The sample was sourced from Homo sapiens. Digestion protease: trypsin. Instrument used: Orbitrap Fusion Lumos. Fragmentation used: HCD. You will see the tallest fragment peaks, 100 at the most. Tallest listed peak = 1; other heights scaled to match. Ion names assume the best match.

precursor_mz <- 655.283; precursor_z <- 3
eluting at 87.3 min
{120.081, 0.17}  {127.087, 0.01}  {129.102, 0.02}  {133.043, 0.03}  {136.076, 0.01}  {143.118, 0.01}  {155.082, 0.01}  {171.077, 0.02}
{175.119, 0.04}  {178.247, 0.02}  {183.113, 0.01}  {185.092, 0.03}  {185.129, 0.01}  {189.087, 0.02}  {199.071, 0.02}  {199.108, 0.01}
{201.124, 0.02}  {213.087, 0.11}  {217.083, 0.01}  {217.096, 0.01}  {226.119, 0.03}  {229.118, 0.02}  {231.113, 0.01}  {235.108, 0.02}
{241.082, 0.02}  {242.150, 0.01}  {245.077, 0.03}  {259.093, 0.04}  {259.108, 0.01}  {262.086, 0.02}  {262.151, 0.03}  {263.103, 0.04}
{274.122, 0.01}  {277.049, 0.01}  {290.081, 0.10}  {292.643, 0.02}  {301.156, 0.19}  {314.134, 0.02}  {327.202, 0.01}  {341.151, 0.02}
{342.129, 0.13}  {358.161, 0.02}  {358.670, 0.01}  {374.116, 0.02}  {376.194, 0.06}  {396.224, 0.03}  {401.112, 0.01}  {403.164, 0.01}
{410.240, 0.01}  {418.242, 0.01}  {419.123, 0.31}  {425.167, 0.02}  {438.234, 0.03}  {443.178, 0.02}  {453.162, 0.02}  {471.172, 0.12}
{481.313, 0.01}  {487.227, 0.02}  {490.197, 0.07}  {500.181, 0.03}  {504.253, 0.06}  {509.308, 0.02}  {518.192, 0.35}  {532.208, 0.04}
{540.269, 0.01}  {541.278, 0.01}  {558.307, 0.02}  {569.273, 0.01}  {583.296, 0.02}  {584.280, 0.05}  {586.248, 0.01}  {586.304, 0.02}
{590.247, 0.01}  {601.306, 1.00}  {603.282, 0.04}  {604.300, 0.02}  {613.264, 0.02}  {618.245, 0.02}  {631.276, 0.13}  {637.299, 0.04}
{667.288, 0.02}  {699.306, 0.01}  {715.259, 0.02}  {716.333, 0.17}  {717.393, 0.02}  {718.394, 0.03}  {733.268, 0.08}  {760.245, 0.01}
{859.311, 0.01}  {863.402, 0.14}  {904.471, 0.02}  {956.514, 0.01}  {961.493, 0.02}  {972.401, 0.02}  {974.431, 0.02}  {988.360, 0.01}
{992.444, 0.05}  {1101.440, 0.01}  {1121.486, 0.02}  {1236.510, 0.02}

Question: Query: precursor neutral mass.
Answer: The neutral mass is 1962.827 Da, from (m/z − 1.00728) × 3.

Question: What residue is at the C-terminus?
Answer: Arginine, i.e. R.

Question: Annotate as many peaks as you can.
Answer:
* 120.081 = F immonium
* 133.043 = a1+
* 175.119 = y1+
* 185.092 = int PD-CO
* 201.124 = int EV-CO
* 213.087 = int PD
* 217.083 = int DE-CO
* 226.119 = int PQ
* 229.118 = int EV
* 235.108 = int FD-CO
* 241.082 = int EE-H2O
* 245.077 = int DE
* 259.093 = int EE
* 262.086 = a2+
* 262.151 = y2+
* 263.103 = int FD
* 290.081 = b2+
* 292.643 = y5-NH3++
* 301.156 = y5++
* 342.129 = int PDE
* 358.161 = int EEV
* 358.670 = y6++
* 376.194 = y3+
* 401.112 = b3-H2O+
* 419.123 = b3+
* 471.172 = int PDEE
* 487.227 = y4-NH3+
* 490.197 = a4+
* 500.181 = b4-H2O+
* 504.253 = y4+
* 518.192 = b4+
* 583.296 = y5-H2O+
* 584.280 = y5-NH3+
* 601.306 = y5+
* 603.282 = a5+
* 613.264 = b5-H2O+
* 618.245 = int PDEEF
* 631.276 = b5+
* 667.288 = y11++
* 699.306 = y6-NH3+
* 716.333 = y6+
* 733.268 = int PDEEFD
* 863.402 = y7+
* 972.401 = b8+
* 974.431 = y8-H2O+
* 992.444 = y8+
* 1101.440 = b9+
* 1121.486 = y9+
* 1236.510 = y10+

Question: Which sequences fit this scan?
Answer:
* C(cam)EEVIPDEEFDPQNSR	99%

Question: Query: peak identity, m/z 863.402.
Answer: Peak at m/z 863.402, assigned y7+: the last 7 residues (FDPQNSR), charge 1+.

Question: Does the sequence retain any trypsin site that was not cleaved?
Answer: Missed sites: 0.

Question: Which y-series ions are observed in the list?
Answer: y1, y2, y3, y4, y5, y6, y7, y8, y9, y10 and y11.

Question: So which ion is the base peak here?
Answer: Ion: y5+. m/z: 601.306. Corresponds to the last 5 residues (PQNSR), charge 1+.